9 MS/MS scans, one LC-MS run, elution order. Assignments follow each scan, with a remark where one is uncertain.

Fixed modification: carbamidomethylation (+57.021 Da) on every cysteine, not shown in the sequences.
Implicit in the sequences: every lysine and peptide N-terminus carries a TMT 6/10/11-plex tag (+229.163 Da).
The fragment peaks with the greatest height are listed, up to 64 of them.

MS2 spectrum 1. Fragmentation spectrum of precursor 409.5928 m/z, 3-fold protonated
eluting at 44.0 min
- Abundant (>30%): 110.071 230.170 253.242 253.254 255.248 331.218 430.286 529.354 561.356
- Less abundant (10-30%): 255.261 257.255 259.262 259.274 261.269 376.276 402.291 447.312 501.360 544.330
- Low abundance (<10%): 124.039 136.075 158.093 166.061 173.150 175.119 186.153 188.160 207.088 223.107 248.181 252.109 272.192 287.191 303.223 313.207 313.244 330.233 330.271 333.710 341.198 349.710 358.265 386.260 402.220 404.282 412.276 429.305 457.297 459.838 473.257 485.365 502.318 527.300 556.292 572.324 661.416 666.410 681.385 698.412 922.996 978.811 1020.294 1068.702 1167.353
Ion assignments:
y1 +K: 376.276
y2 +A: 447.312
y3 +N: 561.356
y4 +H: 698.412
y4(2+): 349.710
b1 +T: 331.218
b2 +V: 430.286
b3 +V: 529.354
b4 +H: 666.410
b4(2+): 333.710
y1-18: 358.265
y2-18: 429.305
y3-17: 544.330
y4-17: 681.385
y4-17(2+): 341.198
b2-18: 412.276
a1: 303.223
a2: 402.291
a3: 501.360
HN internal: 252.109
imm. H: 110.071
tag ion: 230.170
Best match: TVVHNAK
Confidence: 0.99
Formula: C49[13C]8H97N13[15N]2O14 | Monoisotopic mass: 1225.7549 Da | Share of listed intensity explained: 62% | Bonds covered: 6 of 6 | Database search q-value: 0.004 | Neutral mass: 1225.757 Da | Order not fixed by the main ion series: none

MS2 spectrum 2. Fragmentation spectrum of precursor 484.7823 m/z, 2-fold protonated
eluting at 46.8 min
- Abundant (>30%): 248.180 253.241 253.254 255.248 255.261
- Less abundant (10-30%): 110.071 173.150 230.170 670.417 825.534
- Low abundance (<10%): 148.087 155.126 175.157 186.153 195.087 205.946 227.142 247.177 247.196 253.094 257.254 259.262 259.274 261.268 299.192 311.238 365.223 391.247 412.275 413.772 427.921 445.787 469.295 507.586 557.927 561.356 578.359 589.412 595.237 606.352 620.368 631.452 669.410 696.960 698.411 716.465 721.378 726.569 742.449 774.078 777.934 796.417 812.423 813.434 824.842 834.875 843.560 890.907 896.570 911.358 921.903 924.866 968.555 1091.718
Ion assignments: no ion series assigned
Best match: unassigned
Neutral mass: 967.550 Da

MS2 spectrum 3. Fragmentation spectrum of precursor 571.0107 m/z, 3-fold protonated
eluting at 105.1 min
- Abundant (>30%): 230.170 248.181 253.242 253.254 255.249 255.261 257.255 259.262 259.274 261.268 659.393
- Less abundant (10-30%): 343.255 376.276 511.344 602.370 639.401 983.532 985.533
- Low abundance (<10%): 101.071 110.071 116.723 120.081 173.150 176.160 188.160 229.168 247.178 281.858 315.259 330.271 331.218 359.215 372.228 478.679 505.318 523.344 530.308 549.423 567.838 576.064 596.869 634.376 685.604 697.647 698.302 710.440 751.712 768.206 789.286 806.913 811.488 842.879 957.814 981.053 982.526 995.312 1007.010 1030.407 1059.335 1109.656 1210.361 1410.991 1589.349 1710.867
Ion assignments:
y1 +K: 376.276
y2 +E: 505.318
y3 +P: 602.370
y4 +G: 659.393
b1 +I: 343.255
b3 +PA: 511.344
b4 +Q: 639.401
b5 +A: 710.440
b6 +T: 811.488
b9 +QLG: 1109.656
a1: 315.259
imm. Q: 101.071
tag ion: 230.170
Best match: IPAQATQLGPEK
Confidence: 0.90
Formula: C71[13C]8H133N17[15N]2O22 | Monoisotopic mass: 1710.0082 Da | Share of listed intensity explained: 23% | Bonds covered: 9 of 11 | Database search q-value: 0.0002 | Neutral mass: 1710.010 Da | Order not fixed by the main ion series: P2-A3, Q7-L8

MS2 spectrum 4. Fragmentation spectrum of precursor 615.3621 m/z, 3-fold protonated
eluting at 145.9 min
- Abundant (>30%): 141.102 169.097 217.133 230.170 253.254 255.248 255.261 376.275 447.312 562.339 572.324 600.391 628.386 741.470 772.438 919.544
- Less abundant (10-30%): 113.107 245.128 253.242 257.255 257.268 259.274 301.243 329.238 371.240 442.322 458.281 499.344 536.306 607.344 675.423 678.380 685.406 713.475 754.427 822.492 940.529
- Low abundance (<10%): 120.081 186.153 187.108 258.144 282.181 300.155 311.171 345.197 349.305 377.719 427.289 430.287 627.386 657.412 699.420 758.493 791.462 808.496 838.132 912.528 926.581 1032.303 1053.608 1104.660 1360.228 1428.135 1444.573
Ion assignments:
y1 +K: 376.275
y2 +C: 536.306
y3 +A: 607.344
y4 +A: 678.380
y5 +I: 791.462
b1 +D: 345.197
b2 +L: 458.281
b3 +N: 572.324
b4 +L: 685.406
b5 +S: 772.438
b7 +PA: 940.529
b8 +L: 1053.608
b5-18: 754.427
a2: 430.287
a4: 657.412
PAL internal: 282.181
tag ion: 230.170
Best match: DLNLSPALIAACK
Confidence: 0.99
Formula: C76[13C]8H144N18[15N]2O23S | Monoisotopic mass: 1843.0643 Da | Share of listed intensity explained: 27% | Bonds covered: 11 of 12 | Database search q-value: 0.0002 | Neutral mass: 1843.064 Da | Order not fixed by the main ion series: P6-A7

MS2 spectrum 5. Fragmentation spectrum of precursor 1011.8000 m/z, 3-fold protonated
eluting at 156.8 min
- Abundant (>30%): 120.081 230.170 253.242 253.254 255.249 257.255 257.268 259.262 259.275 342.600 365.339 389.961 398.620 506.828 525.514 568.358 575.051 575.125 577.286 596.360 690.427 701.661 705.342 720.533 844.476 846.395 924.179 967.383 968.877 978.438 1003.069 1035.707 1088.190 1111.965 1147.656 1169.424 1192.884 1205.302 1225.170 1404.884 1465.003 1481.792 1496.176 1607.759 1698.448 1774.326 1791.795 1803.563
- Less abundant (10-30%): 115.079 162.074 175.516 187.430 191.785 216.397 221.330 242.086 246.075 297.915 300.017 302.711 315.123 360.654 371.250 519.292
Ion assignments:
y3 +GYK: 596.360
y5 +TF: 844.476
b3 +MSE: 577.286
b4 +Q: 705.342
b7 +SAD: 978.438
imm. F: 120.081
tag ion: 230.170
Best match: MSEQSADNQM(ox)FWNM(ox)DITFGYK
Confidence: 0.90
Formula: C127[13C]8H199N29[15N]2O42S3 | Monoisotopic mass: 3032.3760 Da | Share of listed intensity explained: 11% | Bonds covered: 5 of 20 | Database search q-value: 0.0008 | Neutral mass: 3032.378 Da | Order not fixed by the main ion series: M1-E3, S5-D7, N8-I16, T17-F18, G19-K21

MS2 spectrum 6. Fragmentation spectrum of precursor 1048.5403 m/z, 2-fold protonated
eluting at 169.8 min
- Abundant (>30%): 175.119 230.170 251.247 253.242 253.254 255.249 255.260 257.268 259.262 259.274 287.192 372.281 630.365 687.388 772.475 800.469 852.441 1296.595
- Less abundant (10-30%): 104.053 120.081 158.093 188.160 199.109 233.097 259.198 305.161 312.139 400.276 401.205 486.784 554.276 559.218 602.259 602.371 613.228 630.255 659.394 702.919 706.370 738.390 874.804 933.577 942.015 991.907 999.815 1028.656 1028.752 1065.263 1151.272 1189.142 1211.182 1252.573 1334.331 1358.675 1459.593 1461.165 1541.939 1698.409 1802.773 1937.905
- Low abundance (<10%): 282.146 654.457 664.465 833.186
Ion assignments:
y1 +R: 175.119
y4 +TMF: 554.276
y6 +AI: 738.390
y7 +N: 852.441
b1 +G: 287.192
b2 +I: 400.276
b4 +TE: 630.365
b5 +G: 687.388
b6 +L: 800.469
b11: 1358.675
y1-17: 158.093
y2-17: 305.161
a1: 259.198
a2: 372.281
a4: 602.371
a5: 659.394
a6: 772.475
ITEG internal: 401.205
PTMDN internal: 559.218
PTMDNA internal: 630.255
imm. M: 104.053
imm. F: 120.081
tag ion: 230.170
Best match: GITEGLPTMDNAITMFR
Confidence: 0.99
Formula: C88[13C]4H151N22[15N]O28S2 | Monoisotopic mass: 2095.0645 Da | Share of listed intensity explained: 43% | Bonds covered: 9 of 16 | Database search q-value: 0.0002 | Neutral mass: 2095.066 Da | Order not fixed by the main ion series: T3-E4, P7-D10, A12-I13, T14-F16

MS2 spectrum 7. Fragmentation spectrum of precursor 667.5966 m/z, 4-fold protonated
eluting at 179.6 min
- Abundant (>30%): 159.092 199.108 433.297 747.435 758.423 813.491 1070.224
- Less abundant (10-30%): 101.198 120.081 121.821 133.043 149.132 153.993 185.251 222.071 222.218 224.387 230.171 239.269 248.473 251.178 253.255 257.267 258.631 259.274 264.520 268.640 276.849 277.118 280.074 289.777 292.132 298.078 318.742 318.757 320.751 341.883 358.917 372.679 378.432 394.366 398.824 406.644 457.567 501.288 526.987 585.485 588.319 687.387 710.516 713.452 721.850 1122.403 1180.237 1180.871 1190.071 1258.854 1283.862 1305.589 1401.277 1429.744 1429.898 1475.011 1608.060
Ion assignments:
y2 +GK: 433.297
y5 +GAW: 747.435
b3 +GVD: 501.288
b4 +S: 588.319
b5 +V: 687.387
b6 +A: 758.423
imm. F: 120.081
imm. C(cam): 133.043
imm. W: 159.092
tag ion: 230.171
Best match: GVDSVACISVNDPFVMGAWGK
Confidence: 0.90
Formula: C113[13C]8H189N27[15N]2O34S2 | Monoisotopic mass: 2666.3602 Da | Share of listed intensity explained: 21% | Bonds covered: 6 of 20 | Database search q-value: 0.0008 | Neutral mass: 2666.357 Da | Order not fixed by the main ion series: G1-D3, C7-M16, G17-W19, G20-K21

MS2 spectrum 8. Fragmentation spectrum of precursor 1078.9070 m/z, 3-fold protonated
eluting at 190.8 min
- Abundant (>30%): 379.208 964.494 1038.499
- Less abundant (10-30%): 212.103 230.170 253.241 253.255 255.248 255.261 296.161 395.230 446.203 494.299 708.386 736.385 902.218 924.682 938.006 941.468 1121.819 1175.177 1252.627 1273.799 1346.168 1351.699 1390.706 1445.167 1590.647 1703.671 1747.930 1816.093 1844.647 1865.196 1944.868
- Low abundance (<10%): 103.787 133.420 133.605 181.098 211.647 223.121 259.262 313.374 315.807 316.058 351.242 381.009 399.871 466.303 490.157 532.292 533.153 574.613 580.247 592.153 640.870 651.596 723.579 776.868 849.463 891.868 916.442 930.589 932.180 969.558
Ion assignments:
y3 +FGR: 379.208
y9: 1038.499
y11 +TL: 1252.627
y12 +V: 1351.699
y16: 1747.930
b3 +SSQ: 532.292
b5 +GF: 736.385
b6 +L: 849.463
b7 +D: 964.494
b11: 1390.706
a5: 708.386
PPT internal: 296.161
PPTV internal: 395.230
PNYA internal: 446.203
PPTVV internal: 494.299
tag ion: 230.170
Best match: SSQGFLDIQGQPPTVVVTLPNYAVDFGR
Confidence: 0.90
Formula: C144[13C]4H229N36[15N]O44 | Monoisotopic mass: 3233.6924 Da | Share of listed intensity explained: 45% | Bonds covered: 10 of 27 | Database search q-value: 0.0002 | Neutral mass: 3233.699 Da | Order not fixed by the main ion series: S1-Q3, G4-F5, I8-Q11, P13-V16, T18-L19, P20-D25, F26-R28

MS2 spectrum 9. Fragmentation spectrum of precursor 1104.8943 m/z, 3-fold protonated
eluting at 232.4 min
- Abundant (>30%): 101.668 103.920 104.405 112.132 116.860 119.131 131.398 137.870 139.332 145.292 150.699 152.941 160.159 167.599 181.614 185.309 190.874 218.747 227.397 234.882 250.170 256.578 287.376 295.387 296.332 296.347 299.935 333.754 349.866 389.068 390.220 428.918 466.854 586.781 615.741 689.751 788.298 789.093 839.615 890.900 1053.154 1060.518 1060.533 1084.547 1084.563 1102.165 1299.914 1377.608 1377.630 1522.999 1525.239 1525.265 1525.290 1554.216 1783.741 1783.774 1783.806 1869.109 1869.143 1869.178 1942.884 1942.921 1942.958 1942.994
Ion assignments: no ion series assigned
Best match: unassigned
Neutral mass: 3311.661 Da

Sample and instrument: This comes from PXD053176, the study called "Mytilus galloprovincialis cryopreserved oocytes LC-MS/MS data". Source organism: Mytilus galloprovincialis. The sample: material: oocytes; multiplexed conditions: seawater control, DMSO 1.5 M, ethylene glycol 1.5 M, each cryoprotectant with flash freezing or monitored slow freezing; fraction: 6. The proteins were cleaved with trypsin. The instrument used was LTQ Orbitrap Elite.